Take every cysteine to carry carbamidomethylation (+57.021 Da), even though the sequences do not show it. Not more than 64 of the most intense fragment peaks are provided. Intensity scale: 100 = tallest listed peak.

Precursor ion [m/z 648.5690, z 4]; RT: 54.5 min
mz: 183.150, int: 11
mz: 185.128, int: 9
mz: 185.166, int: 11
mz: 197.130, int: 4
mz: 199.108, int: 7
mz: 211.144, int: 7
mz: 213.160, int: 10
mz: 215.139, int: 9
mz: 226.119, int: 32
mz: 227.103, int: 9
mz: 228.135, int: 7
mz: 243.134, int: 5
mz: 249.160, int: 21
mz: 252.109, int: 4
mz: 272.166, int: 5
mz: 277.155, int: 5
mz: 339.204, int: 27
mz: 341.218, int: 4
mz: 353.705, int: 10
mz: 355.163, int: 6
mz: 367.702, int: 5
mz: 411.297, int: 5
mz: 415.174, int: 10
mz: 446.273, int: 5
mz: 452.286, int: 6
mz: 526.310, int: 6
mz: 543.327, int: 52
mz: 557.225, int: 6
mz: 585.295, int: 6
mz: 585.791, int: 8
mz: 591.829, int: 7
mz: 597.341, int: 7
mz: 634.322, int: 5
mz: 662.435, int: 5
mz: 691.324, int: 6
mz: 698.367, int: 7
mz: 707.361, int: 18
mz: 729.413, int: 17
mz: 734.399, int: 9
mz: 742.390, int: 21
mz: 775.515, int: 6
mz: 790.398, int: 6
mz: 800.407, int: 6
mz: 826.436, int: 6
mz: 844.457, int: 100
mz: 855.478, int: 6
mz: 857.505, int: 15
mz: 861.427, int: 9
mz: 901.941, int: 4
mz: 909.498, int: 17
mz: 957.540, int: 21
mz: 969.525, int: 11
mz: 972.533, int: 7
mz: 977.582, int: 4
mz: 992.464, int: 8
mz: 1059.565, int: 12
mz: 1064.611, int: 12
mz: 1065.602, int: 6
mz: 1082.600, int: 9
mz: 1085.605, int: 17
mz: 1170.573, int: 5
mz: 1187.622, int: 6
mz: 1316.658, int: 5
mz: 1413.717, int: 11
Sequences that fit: {"YLYNHVAMWPEQSDKWPTAVR": "99%"}
Modified residues: none | Elemental formula: C120H171N31O32S | Calculated mass: 2590.2427 Da | Error: +1.6 ppm | Bond coverage: 14 of 20 | Precursor neutral mass: 2590.247 Da
What each peak is: y5 = 543.327; a2 = 249.160; y12(2+) = 707.361; y6 = 729.413; y7 = 857.505; y9 = 1059.565; y12 = 1413.717; int. YNH = 415.174; b7 = 861.427; b8 = 992.464; y12-H2O(2+) = 698.367; y8 = 972.533; int. PEQ = 355.163; y10 = 1187.622; b5 = 691.324; y13(2+) = 800.407; int. PEQSD = 557.225; b6 = 790.398; y16(3+) = 634.322; y4 = 446.273; y11 = 1316.658; b2 = 277.155; y5(2+) = 272.166

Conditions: Source species: Homo sapiens. Sample details: material: cultured colon cancer cells; method: Q Exactive LC-MS/MS. Fragmentation: HCD.